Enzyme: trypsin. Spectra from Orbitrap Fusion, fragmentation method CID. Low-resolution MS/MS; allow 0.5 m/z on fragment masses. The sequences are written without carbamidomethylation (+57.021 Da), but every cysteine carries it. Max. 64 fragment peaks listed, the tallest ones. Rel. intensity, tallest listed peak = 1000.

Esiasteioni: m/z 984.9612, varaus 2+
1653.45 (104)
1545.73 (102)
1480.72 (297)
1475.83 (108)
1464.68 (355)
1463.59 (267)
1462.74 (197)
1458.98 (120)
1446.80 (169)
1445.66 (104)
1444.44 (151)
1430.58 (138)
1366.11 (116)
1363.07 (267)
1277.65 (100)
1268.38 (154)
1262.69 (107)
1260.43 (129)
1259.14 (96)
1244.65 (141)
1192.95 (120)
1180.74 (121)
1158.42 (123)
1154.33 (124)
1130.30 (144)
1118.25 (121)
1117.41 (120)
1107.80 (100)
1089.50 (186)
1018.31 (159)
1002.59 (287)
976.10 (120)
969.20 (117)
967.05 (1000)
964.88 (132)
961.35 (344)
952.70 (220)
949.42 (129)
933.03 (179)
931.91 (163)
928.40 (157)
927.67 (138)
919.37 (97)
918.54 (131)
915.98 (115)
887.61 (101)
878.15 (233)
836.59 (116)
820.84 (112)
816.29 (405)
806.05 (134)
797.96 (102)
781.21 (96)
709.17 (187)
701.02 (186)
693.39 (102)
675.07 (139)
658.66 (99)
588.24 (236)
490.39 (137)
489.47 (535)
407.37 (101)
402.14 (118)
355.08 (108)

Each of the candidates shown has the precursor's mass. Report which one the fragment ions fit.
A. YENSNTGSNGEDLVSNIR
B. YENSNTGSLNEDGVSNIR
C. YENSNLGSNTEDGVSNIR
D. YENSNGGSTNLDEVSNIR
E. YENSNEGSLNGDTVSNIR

Candidate A.

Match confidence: very high
Annotated peaks:
y_3	402.14
y_4	489.47
y_4 isotope	490.39
y_5	588.24
b_6	709.17
y_7	816.29
y_8-NH3	928.40
b_9	967.05
precursor-H2O++	976.10
y_9	1002.59
y_12	1260.43
b_12	1268.38
b_14-NH3	1463.59
y_14	1475.83
b_14	1480.72